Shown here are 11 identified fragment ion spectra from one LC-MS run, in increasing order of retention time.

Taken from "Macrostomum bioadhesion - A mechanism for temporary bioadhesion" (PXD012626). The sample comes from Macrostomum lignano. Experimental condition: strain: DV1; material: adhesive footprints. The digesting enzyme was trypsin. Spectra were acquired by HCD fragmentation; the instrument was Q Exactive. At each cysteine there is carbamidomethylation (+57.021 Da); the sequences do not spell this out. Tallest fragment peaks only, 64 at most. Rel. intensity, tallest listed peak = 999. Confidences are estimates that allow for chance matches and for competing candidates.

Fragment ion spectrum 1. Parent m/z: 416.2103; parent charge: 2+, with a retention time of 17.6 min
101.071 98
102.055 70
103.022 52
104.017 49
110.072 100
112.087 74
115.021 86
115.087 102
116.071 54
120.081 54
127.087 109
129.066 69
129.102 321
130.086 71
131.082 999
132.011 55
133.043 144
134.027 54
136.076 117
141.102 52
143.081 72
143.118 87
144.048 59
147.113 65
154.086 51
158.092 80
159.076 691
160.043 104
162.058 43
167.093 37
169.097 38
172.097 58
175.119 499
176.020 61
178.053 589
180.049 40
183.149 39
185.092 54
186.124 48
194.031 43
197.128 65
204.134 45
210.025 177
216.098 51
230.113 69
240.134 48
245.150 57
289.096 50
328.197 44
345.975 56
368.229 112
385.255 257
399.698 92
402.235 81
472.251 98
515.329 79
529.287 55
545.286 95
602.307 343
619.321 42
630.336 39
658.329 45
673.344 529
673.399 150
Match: SAAGCPLR, firm
Formula: C33H58N12O11S
Monoisotopic mass: 830.4069 Da
Explained intensity: 52%
Identified fragments: 131.082 (a2); 159.076 (b2); 673.344 (y6); 175.119 (y1); 602.307 (y5); 385.255 (y3); 133.043 (immonium C(cam)); 368.229 (y3-NH3); 115.087 (int AA-CO); 101.071 (int AG-CO); 545.286 (y4); 158.092 (y1-NH3); 112.087 (immonium R-NH3); 143.081 (int AA); 129.066 (int AG); 230.113 (b3); 289.096 (int AGC)

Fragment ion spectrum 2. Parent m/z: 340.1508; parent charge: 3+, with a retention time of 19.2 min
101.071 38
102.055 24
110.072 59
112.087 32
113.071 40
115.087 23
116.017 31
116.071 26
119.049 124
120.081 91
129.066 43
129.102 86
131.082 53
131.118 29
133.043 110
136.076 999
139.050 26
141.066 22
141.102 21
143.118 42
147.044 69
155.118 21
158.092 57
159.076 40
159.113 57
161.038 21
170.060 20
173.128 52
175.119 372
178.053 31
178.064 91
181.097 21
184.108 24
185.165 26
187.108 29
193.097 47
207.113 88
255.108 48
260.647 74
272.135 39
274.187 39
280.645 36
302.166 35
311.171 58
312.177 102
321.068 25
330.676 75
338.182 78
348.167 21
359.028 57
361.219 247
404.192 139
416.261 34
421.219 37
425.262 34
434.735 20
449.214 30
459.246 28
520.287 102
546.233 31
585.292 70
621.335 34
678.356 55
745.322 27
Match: LCCCIHR, firm
Formula: C39H67N15O11S3
Monoisotopic mass: 1017.4307 Da
Explained intensity: 19%
Identified fragments: 175.119 (y1); 133.043 (immonium C(cam)); 312.177 (y2); 585.292 (y4); 110.072 (immonium H); 158.092 (y1-NH3); 425.262 (y3); 112.087 (immonium R-NH3); 745.322 (y5)

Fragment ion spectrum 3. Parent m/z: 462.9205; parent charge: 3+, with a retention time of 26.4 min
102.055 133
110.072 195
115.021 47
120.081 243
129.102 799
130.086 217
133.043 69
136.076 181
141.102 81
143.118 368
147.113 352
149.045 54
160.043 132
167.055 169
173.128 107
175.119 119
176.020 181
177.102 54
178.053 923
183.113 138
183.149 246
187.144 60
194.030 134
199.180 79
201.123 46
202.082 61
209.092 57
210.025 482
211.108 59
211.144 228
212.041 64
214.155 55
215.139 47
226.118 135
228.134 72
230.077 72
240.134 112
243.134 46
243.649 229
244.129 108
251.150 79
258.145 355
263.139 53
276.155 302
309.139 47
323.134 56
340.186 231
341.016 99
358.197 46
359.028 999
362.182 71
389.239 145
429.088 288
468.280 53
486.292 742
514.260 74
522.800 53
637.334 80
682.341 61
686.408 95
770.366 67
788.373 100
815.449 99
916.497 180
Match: LNDKTESLPLEK, firm
Formula: C60H103N15O22
Monoisotopic mass: 1385.7402 Da
Explained intensity: 39%
Identified fragments: 129.102 (y1-H2O); 486.292 (y4); 258.145 (y2-H2O); 147.113 (y1); 276.155 (y2); 340.186 (int PLE); 243.649 (y4++); 130.086 (y1-NH3); 916.497 (y8); 389.239 (y3); 102.055 (immonium E); 788.373 (b7); 815.449 (y7); 686.408 (y6); 637.334 (y11++); 228.134 (b2); 770.366 (b7-H2O); 211.108 (b2-NH3); 522.800 (y9++); 468.280 (y4-H2O)

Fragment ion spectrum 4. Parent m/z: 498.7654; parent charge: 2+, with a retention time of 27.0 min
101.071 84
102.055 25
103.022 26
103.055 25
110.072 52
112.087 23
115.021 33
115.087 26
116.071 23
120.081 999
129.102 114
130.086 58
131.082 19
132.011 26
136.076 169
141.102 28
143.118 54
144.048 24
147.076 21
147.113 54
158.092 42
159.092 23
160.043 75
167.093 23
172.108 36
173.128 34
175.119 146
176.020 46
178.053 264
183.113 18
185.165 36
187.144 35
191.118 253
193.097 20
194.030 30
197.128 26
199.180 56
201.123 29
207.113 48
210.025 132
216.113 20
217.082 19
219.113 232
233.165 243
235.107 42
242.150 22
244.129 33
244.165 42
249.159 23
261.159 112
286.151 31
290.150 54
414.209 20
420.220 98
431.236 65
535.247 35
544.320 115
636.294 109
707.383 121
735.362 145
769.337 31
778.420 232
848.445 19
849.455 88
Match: FAAYIQQR, firm
Formula: C46H69N13O12
Monoisotopic mass: 995.5189 Da
Explained intensity: 54%
Identified fragments: 120.081 (immonium F); 191.118 (a2); 778.420 (y6); 219.113 (b2); 136.076 (immonium Y); 175.119 (y1); 707.383 (y5); 544.320 (y4); 849.455 (y7); 101.071 (immonium Q); 431.236 (y3); 290.150 (b3); 207.113 (int AY-CO); 158.092 (y1-NH3); 235.107 (int AY); 286.151 (y2-NH3); 112.087 (immonium R-NH3); 242.150 (int IQ); 414.209 (y3-NH3)

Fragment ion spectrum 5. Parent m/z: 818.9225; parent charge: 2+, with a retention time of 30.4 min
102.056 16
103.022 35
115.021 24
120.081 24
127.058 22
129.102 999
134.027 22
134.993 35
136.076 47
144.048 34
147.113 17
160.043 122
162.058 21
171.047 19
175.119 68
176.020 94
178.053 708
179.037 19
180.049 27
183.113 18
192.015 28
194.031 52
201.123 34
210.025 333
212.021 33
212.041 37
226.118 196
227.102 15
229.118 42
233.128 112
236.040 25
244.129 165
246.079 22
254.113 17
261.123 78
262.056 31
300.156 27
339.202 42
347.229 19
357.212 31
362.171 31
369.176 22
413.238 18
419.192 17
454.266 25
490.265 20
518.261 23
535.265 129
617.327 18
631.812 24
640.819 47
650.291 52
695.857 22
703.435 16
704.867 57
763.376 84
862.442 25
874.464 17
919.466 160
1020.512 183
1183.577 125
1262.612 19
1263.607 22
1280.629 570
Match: LDKPYTGVIDCTVR, firm
Formula: C71H117N19O23S
Monoisotopic mass: 1635.8290 Da
Explained intensity: 36%
Organism: Macrostomum lignano
Identified fragments: 1280.629 (y11); 1020.512 (y9); 919.466 (y8); 535.265 (y4); 1183.577 (y10); 763.376 (y6); 175.119 (y1); 704.867 (y12++); 650.291 (y5); 136.076 (immonium Y); 640.819 (y11++); 229.118 (b2); 339.202 (b3-H2O); 201.123 (a2); 357.212 (b3); 362.171 (int PYT); 862.442 (y7); 454.266 (b4); 631.812 (b11++); 518.261 (int PYTGV); 695.857 (y12-H2O++); 1263.607 (y11-NH3); 490.265 (int KPYT); 1262.612 (b11); 617.327 (b5); 419.192 (int PYTG); 874.464 (b8)

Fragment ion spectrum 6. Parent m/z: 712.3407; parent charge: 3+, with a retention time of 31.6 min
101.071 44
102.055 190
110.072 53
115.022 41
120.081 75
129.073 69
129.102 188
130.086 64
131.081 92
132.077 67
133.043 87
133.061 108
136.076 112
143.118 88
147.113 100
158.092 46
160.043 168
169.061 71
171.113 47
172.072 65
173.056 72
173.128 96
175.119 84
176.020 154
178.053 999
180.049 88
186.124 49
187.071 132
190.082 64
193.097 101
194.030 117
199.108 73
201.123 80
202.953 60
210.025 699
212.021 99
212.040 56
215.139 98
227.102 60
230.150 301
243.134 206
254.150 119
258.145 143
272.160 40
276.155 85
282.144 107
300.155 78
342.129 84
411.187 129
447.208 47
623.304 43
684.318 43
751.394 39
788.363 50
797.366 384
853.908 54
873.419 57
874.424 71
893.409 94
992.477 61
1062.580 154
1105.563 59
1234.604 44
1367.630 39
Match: EGLELPEDEDEKKAFEEK, firm
Formula: C92H143N21O37
Monoisotopic mass: 2133.9954 Da
Explained intensity: 29%
Identified fragments: 797.366 (y13++); 102.055 (a1); 129.102 (y1-H2O); 258.145 (y2-H2O); 187.071 (b2); 411.187 (b4-H2O); 282.144 (b3-H2O); 147.113 (y1); 276.155 (y2); 342.129 (int PED); 300.155 (b3); 120.081 (immonium F); 169.061 (b2-H2O); 130.086 (y1-NH3); 853.908 (y14++); 788.363 (y13-H2O++); 1234.604 (y10-H2O); 684.318 (y11++); 623.304 (y5); 272.160 (a3); 1367.630 (y11); 751.394 (y6)

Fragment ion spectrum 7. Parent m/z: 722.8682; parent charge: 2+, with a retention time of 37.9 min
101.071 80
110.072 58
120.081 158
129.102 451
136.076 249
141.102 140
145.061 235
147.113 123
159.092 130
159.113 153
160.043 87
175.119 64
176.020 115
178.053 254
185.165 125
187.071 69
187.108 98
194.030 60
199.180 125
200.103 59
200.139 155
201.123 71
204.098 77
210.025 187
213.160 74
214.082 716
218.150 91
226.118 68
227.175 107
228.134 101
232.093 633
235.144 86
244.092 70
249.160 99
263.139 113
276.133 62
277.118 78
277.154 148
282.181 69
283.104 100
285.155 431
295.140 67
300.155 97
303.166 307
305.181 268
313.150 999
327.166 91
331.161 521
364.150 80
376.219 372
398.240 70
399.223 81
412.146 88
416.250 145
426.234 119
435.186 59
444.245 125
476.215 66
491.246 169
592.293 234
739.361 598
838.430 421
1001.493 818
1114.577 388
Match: SGSVIYVFTDASAK, firm
Formula: C65H101N15O22
Monoisotopic mass: 1443.7246 Da
Explained intensity: 76%
Identified fragments: 313.150 (b4-H2O); 1001.493 (y9); 214.082 (b3-H2O); 232.093 (b3); 739.361 (y7); 331.161 (b4); 129.102 (y1-H2O); 838.430 (y8); 1114.577 (y10); 376.219 (y4); 303.166 (a4); 305.181 (y3); 136.076 (immonium Y); 145.061 (b2); 592.293 (y6); 491.246 (y5); 120.081 (immonium F); 200.139 (y2-H2O); 159.113 (int SV-CO); 277.154 (int IY); 416.250 (a5); 185.165 (int VI-CO); 444.245 (b5); 147.113 (y1); 426.234 (b5-H2O); 263.139 (int YV); 249.160 (int IY-CO); 187.108 (int SV); 218.150 (y2); 235.144 (int YV-CO); 364.150 (int FTD); 204.098 (a3); 213.160 (int VI); 201.123 (y2-NH3); 187.071 (int DA); 435.186 (int FTDA)

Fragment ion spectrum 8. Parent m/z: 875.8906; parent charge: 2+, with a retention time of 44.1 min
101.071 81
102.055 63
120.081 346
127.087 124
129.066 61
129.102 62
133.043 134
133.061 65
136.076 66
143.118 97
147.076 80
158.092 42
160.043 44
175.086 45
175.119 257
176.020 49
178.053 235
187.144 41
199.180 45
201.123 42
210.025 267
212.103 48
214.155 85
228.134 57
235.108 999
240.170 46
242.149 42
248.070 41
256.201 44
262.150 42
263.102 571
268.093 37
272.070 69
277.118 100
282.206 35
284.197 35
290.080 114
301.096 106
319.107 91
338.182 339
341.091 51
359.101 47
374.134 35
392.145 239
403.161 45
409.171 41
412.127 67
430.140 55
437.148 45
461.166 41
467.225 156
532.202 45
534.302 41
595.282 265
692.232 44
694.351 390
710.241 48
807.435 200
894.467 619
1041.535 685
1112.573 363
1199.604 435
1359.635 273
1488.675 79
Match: DFECSAFSIVQEYR, firm
Formula: C77H111N19O26S
Monoisotopic mass: 1749.7668 Da
Explained intensity: 78%
Identified fragments: 235.108 (a2); 1041.535 (y8); 894.467 (y7); 263.102 (b2); 1199.604 (y10); 694.351 (y5); 1112.573 (y9); 120.081 (immonium F); 338.182 (y2); 1359.635 (y11); 595.282 (y4); 175.119 (y1); 392.145 (b3); 807.435 (y6); 467.225 (y3); 133.043 (immonium C(cam)); 290.080 (int EC); 301.096 (int CSA-H2O); 277.118 (int FE); 319.107 (int CSA); 101.071 (immonium Q); 1488.675 (y12); 272.070 (int EC-H2O); 136.076 (immonium Y); 102.055 (immonium E); 228.134 (int VQ); 710.241 (b6); 437.148 (int FEC); 692.232 (b6-H2O); 158.092 (y1-NH3); 201.123 (int SI); 248.070 (int CS); 374.134 (b3-H2O)

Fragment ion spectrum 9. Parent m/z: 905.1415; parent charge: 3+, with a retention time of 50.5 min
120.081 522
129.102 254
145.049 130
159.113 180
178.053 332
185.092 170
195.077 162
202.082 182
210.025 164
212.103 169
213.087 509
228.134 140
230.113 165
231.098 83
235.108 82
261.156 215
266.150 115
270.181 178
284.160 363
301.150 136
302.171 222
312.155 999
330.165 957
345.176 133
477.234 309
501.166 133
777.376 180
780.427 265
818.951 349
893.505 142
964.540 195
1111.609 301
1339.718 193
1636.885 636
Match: [Acetyl]-TSVFSNVQTAPSIEVFALTEQFKK, good
Formula: C124H193N29O39
Monoisotopic mass: 2712.4010 Da
Explained intensity: 77%
Identified fragments: 312.155 (b3-H2O); 330.165 (b3); 1636.885 (y14); 120.081 (immonium F); 213.087 (b2-H2O); 818.951 (y14++); 477.234 (b4); 1111.609 (y9); 780.427 (y6); 129.102 (y1-H2O); 302.171 (a3); 964.540 (y8); 1339.718 (y11); 202.082 (int SN); 777.376 (b7); 185.092 (int PS); 212.103 (int QT-H2O); 230.113 (int QT); 893.505 (y7); 228.134 (int VQ); 301.150 (int SNV); 231.098 (b2); 235.108 (int FS)

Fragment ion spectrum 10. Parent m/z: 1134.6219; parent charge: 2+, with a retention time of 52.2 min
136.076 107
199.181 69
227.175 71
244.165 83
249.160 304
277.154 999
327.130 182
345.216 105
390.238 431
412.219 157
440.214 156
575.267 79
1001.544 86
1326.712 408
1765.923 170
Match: YIILPDNLPLDTLLVDDTPK, good
Formula: C105H170N22O33
Monoisotopic mass: 2267.2301 Da
Explained intensity: 95%
Identified fragments: 277.154 (b2); 390.238 (b3); 1326.712 (y12); 249.160 (a2); 327.130 (int PDN); 1765.923 (y16); 440.214 (int LPDN); 136.076 (immonium Y); 345.216 (y3); 1001.544 (y9); 244.165 (y2); 575.267 (y5); 227.175 (int II); 199.181 (int II-CO)

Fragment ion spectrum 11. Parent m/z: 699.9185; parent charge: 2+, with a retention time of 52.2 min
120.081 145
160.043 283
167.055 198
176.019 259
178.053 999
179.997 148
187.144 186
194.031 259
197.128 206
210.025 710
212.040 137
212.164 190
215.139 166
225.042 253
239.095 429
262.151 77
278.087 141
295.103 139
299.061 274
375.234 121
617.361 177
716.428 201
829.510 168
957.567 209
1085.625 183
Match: ITVQQLVEILSR, firm
Formula: C62H111N17O19
Monoisotopic mass: 1397.8242 Da
Explained intensity: 27%
Identified fragments: 957.567 (y8); 197.128 (b2-H2O); 716.428 (y6); 187.144 (a2); 1085.625 (y9); 617.361 (y5); 829.510 (y7); 215.139 (b2); 375.234 (y3); 262.151 (y2)